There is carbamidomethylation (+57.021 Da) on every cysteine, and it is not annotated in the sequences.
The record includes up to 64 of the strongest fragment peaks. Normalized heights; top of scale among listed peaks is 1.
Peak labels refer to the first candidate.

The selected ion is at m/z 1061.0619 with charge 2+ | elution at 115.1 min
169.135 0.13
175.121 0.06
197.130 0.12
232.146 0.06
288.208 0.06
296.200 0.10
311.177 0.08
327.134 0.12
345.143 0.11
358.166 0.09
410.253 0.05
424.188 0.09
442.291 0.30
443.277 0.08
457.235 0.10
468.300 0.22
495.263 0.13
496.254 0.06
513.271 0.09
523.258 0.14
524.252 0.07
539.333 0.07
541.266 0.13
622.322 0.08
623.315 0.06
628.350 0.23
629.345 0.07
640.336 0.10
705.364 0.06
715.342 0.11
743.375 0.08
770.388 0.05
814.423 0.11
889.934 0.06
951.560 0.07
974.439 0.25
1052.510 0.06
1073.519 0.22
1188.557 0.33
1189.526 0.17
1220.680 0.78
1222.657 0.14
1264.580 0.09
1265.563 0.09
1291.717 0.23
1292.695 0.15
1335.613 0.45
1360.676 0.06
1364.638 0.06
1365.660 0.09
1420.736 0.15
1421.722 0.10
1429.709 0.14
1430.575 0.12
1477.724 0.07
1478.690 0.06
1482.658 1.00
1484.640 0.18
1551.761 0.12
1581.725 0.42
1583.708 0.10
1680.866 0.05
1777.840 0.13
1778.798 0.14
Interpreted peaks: 175.121: y1, 468.300: y4, 539.333: y5, 951.560: y9, 1220.680: y12, 1291.717: y13, 1420.736: y14, 1551.761: y15, 457.235: b4
Ranking:
1) LVDELMEAPGDVEALAPPVR: 90%
Calculated monoisotopic mass: 2120.0824 Da
Precursor error: +12.7 ppm
Share of listed intensity explained: 19%
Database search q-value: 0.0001
Source protein: Adhesion G protein-coupled receptor E5 (ADGRE5, P48960)
Organism: Homo sapiens
Probably mixed in: ETNPVVFFDVCADGEPLGR/2 at m/z 1061.51, with 345.143: b3, 541.266: b5, 628.350: y6, 640.336: b6, 743.375: y7, 974.439: y9, 1073.519: y10, 1335.613: y12

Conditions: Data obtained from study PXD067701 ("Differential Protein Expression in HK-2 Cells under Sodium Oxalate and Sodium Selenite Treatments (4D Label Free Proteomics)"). Sample: Homo sapiens. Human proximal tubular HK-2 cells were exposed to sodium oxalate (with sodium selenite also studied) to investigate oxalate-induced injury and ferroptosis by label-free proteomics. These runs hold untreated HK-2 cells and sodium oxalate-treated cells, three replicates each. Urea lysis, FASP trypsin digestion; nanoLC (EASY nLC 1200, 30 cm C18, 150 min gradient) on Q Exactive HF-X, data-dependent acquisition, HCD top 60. Sample conditions: strain: HK-2; material: cells; treatment: sodium oxalate. The proteins underwent trypsin digestion. Fragmentation type: HCD.